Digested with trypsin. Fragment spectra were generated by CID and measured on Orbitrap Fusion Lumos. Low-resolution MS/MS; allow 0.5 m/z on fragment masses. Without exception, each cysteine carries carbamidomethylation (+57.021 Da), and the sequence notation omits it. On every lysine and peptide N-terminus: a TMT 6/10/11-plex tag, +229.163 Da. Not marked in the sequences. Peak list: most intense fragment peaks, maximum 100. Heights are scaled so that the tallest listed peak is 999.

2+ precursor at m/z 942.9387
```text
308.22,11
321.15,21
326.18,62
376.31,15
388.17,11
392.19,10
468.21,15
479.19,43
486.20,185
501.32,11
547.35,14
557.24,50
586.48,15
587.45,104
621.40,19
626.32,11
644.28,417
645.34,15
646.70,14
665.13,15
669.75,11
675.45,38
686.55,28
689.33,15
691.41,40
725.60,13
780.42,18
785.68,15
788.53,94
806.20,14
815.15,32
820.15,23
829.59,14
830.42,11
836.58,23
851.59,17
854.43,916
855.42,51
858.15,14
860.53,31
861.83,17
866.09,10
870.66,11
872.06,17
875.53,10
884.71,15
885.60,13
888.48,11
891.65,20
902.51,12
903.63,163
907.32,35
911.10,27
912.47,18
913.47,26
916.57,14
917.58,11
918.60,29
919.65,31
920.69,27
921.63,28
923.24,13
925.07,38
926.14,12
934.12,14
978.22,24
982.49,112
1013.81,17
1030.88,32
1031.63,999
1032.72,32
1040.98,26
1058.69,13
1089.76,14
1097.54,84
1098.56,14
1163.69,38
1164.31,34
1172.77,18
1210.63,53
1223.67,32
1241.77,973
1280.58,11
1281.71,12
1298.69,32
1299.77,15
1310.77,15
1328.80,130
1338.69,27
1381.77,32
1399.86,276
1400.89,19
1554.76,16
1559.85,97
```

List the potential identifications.
TSEQLDQPISACCF, probability 0.99

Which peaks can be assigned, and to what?
326.18 = y2, 486.20 = y3, 557.24 = y4, 644.28 = y5, 854.43 = y7, 982.49 = y8, 1097.54 = y9, 1210.63 = y10, 1338.69 = y11, 675.45 = b4, 788.53 = b5, 903.63 = b6, 1031.63 = b7, 1241.77 = b9, 1328.80 = b10, 1399.86 = b11, 1559.85 = b12, 836.58 = y7-H2O, 1223.67 = b9-H2O, 1381.77 = b11-H2O, 645.34 = y5+i, 855.42 = y7+i, 1032.72 = b7+i, 1098.56 = y9+i, 1400.89 = b11+i

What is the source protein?
mRNA export factor RAE1 (RAE1, P78406), residues 310 to 323.

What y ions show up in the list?
y2, y3, y4, y5, y7, y8, y9, y10 and y11.

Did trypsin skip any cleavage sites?
Missed sites: 0.

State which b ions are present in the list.
b4, b5, b6, b7, b9, b10, b11 and b12.